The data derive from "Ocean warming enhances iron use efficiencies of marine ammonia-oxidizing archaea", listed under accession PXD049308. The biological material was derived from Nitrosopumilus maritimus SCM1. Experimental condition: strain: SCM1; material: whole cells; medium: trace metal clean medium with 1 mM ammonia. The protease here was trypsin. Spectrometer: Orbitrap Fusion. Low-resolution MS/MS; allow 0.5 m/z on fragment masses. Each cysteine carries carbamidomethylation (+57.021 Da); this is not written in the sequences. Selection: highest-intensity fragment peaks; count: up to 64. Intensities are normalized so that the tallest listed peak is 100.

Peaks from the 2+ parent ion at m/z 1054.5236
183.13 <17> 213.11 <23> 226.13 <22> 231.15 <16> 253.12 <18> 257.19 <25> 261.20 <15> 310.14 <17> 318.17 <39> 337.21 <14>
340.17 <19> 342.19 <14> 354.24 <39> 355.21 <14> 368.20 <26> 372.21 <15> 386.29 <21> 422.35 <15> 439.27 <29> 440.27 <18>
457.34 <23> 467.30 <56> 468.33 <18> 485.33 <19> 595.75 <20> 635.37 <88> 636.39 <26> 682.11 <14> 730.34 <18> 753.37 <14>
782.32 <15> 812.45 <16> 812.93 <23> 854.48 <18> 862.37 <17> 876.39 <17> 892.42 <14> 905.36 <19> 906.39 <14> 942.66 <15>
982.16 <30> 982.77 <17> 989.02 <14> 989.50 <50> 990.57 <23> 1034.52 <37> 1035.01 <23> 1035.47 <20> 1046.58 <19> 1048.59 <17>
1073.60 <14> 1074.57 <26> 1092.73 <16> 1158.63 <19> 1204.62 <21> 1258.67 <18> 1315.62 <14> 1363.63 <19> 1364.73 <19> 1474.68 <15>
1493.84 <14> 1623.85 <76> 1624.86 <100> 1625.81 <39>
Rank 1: GGGITVPYWEGENIPIDYK
Confidence: 90%
Modifications: none
Precursor error: +3.0 ppm
Cleavages seen: 7 of 18
From protein: DEAD/DEAH box helicase domain protein (Nmar_0088, A9A127)
Residues: 527-545
Precursor neutral mass: 2107.033 Da
Residues whose order the peaks leave open: G1-T5, P7-Y8, W9-E10, G11-E12, N13-I14, P15-D17, Y18-K19
Fragment ions:
310.14 y2
635.37 y5
862.37 y7
1048.59 y9
1363.63 y11
1623.85 y13
812.45 y13++
386.29 b5
485.33 b6
368.20 b5-H2O
467.30 b6-H2O
257.19 a4
457.34 a6
468.33 b6-H2O isotope
636.39 y5 isotope
1364.73 y11 isotope